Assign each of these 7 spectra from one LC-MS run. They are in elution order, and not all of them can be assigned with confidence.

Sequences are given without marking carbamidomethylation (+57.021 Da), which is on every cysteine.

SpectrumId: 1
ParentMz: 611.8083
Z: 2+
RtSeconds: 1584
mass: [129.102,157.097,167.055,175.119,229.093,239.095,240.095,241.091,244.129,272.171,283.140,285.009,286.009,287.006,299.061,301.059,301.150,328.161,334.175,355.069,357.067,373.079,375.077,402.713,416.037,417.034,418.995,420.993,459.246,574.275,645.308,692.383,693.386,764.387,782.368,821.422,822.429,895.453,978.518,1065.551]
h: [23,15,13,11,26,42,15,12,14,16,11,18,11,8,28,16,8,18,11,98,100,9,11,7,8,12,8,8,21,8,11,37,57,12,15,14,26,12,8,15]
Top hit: NNVLHAN(+0.98)HFR
Chance of being right: 90%
Interpreted peaks:
* 229.093 = b2
* 459.246 = y3
* 328.161 = b3
* 782.368 = y6
* 895.453 = y7
* 175.119 = y1
* 645.308 = y5
* 574.275 = y4

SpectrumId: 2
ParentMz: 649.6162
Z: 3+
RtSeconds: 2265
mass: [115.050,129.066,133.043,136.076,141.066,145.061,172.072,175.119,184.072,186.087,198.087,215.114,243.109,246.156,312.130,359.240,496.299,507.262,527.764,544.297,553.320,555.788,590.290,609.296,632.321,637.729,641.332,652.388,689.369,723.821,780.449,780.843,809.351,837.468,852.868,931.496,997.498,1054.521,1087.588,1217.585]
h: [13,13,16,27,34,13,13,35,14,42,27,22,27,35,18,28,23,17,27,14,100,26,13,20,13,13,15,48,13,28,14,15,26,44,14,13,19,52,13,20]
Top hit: GGAGSGGGS(-18.01)CYGCGQVGHLAR
Chance of being right: 90%
Interpreted peaks:
* 553.320 = y5
* 1054.521 = y10
* 652.388 = y6
* 837.468 = y8
* 186.087 = b3
* 175.119 = y1
* 246.156 = y2
* 723.821 = y13(2+)
* 359.240 = y3
* 136.076 = immonium Y
* 527.764 = y10(2+)
* 243.109 = b4
* 809.351 = y16(2+)
* 496.299 = y4
* 215.114 = a4
* 609.296 = y11(2+)
* 1217.585 = y11
* 997.498 = y9
* 312.130 = b5-H2O
* 133.043 = immonium C(cam)
* 780.843 = y15(2+)
* 184.072 = int(GGS(-18.01))
* 852.868 = y17(2+)
* 780.449 = y7
* 129.066 = int(GA)
* 115.050 = b2
* 172.072 = int(GGG)
* 145.061 = int(GS)

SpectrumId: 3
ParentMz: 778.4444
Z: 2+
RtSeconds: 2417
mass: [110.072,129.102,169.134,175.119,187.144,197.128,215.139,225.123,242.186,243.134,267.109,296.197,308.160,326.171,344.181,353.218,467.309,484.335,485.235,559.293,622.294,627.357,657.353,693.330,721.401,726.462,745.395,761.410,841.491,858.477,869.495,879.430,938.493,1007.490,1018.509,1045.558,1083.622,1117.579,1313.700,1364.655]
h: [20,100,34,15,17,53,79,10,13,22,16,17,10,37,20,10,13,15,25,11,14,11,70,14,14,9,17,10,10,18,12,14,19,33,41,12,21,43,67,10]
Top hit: IKPVVCINK(+114.04)VDR at M+1
Chance of being right: 99%
Interpreted peaks:
* 657.353 = y10(2+)
* 1313.700 = y10
* 1117.579 = y8
* 1018.509 = y7
* 858.477 = y6
* 745.395 = y5
* 296.197 = int(PVV)
* 175.119 = y1
* 721.401 = y11(2+)
* 242.186 = b2
* 559.293 = y8(2+)

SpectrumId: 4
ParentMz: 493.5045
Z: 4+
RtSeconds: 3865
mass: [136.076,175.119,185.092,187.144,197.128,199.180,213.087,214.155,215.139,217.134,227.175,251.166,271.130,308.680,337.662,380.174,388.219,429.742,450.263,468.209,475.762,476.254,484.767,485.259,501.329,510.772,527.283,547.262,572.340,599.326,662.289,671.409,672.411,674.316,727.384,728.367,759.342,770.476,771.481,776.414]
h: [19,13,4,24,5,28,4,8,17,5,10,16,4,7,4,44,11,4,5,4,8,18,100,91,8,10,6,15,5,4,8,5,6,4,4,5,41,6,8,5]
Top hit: TPSVAAM(+15.99)IYPFGGHHIQK at M+1
Chance of being right: 35%
Competing matches: other - 65%
Interpreted peaks:
* 136.076 = immonium Y
* 510.772 = y9(2+)
* 527.283 = b6
* 776.414 = y7
* 674.316 = b7

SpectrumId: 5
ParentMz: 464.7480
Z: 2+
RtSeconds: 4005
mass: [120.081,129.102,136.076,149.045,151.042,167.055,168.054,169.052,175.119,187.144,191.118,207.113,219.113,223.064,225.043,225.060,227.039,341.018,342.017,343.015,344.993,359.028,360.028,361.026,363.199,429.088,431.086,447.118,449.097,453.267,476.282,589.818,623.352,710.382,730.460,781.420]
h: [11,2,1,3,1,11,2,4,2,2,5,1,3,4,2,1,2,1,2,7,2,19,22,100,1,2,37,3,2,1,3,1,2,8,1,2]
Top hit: FASFLTSR
Chance of being right: 90%
Interpreted peaks:
* 120.081 = immonium F
* 710.382 = y6
* 191.118 = a2
* 219.113 = b2
* 476.282 = y4
* 781.420 = y7
* 175.119 = y1
* 623.352 = y5
* 363.199 = y3

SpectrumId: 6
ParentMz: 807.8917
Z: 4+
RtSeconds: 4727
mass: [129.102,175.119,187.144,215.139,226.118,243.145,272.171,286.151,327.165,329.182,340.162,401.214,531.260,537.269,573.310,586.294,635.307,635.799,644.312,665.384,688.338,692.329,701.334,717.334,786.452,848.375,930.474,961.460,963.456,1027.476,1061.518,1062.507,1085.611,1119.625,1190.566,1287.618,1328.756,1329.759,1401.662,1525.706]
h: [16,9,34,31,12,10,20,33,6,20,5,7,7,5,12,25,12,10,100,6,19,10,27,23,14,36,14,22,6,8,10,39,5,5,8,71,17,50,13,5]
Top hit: GM(+15.99)GFKPISEEKPSYVEEEIMK(+114.04)DGNQVR at M+1
Chance of being right: 90%
Interpreted peaks:
* 688.338 = y6
* 930.474 = y7
* 573.310 = y5
* 1061.518 = y8
* 175.119 = y1
* 1027.476 = b18(2+)
* 531.260 = y8(2+)
* 963.456 = b9

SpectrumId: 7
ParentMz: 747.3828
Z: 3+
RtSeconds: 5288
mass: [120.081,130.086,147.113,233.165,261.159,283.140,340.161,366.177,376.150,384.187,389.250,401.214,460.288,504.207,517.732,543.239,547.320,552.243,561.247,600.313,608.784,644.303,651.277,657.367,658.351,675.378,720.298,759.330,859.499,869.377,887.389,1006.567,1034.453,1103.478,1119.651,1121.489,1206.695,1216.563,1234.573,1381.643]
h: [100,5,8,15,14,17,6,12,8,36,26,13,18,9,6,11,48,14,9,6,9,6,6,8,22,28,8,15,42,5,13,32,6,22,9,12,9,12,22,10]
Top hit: PGQTPYDQFSLFLAQSAK(+114.04)K
Chance of being right: 99%
Interpreted peaks:
* 120.081 = immonium F
* 547.320 = y4
* 859.499 = y7
* 384.187 = b4
* 1006.567 = y8
* 675.378 = y5
* 389.250 = y2
* 658.351 = y5-NH3
* 1103.478 = b10-H2O
* 1234.573 = b11
* 460.288 = y3
* 283.140 = b3
* 233.165 = int(LF-CO)
* 759.330 = b7
* 261.159 = int(LF)
* 887.389 = b8
* 401.214 = int(SAK(+114.04))
* 1121.489 = b10
* 1216.563 = b11-H2O
* 366.177 = b4-H2O
* 1381.643 = b12
* 504.207 = int(PYDQ)
* 1119.651 = y9
* 147.113 = y1
* 657.367 = y5-H2O
* 376.150 = int(PYD)
* 1034.453 = b9
* 644.303 = b6
* 651.277 = int(PYDQF)
* 869.377 = b8-H2O
* 130.086 = y1-NH3

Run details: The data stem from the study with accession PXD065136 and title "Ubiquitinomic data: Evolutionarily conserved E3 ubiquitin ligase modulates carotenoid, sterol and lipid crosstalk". Sampled organism(s): Phaffia rhodozyma. Sample details: strain: CBS 6938; genotype: wild type; material: cells; time: 12 h culture; extract: K-ε-GG ubiquitin remnant peptide enrichment. The proteins underwent trypsin digestion. Fragmentation was carried out by HCD, with Q Exactive HF-X as the instrument.